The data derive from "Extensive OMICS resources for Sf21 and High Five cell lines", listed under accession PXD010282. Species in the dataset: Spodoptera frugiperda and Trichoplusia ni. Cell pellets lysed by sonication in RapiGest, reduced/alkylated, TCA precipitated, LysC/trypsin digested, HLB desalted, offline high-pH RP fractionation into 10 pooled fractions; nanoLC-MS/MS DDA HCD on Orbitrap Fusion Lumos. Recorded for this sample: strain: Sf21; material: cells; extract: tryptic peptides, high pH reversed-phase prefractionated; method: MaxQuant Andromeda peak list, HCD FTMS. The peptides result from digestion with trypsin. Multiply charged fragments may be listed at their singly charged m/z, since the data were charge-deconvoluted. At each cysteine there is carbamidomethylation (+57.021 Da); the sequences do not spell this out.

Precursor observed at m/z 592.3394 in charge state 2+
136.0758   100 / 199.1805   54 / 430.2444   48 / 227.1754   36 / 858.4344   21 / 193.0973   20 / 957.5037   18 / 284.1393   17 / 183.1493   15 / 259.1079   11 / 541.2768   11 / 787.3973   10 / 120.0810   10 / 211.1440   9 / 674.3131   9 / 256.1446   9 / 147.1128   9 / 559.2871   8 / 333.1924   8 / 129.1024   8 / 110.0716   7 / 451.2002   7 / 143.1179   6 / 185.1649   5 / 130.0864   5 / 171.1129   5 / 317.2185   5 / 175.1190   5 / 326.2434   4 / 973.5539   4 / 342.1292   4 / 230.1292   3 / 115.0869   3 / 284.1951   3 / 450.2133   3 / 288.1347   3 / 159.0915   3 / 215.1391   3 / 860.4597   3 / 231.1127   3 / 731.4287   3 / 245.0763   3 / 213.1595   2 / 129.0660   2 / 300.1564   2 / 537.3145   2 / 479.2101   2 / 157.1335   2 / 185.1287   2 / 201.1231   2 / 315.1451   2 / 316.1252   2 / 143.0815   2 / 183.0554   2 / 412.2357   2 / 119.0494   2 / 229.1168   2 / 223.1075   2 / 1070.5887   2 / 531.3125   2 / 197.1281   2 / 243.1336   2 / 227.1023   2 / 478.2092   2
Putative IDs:
* LLVAIDEPWK (confident, 99%)
Chemical formula: C57H90N12O15
Calculated mass: 1182.6649 Da
Precursor mass error: -0.5 ppm
Bonds covered: 9 of 9
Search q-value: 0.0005
Matched peaks: 147.11 is y1 +K | 333.19 is y2 +W | 430.24 is y3 +P | 559.29 is y4 +E | 674.31 is y5 +D | 787.40 is y6 +I | 858.43 is y7 +A | 957.50 is y8 +V | 1070.59 is y9 +L | 227.18 is b2 +LL | 326.24 is b3 +V | 129.10 is y1-H2O | 130.09 is y1-NH3 | 412.24 is y3-H2O | 541.28 is y4-H2O | 199.18 is a2 | 143.12 is internal VA-CO | 157.13 is internal AI-CO | 171.11 is internal VA | 185.13 is internal AI | 185.16 is internal LV-CO | 201.12 is internal ID-CO | 213.16 is internal LV | 227.10 is internal EP | 229.12 is internal ID | 245.08 is internal DE | 256.14 is internal PW-CO | 284.14 is internal PW | 284.20 is internal LVA | 300.16 is internal AID | 342.13 is internal DEP | 159.09 is W immonium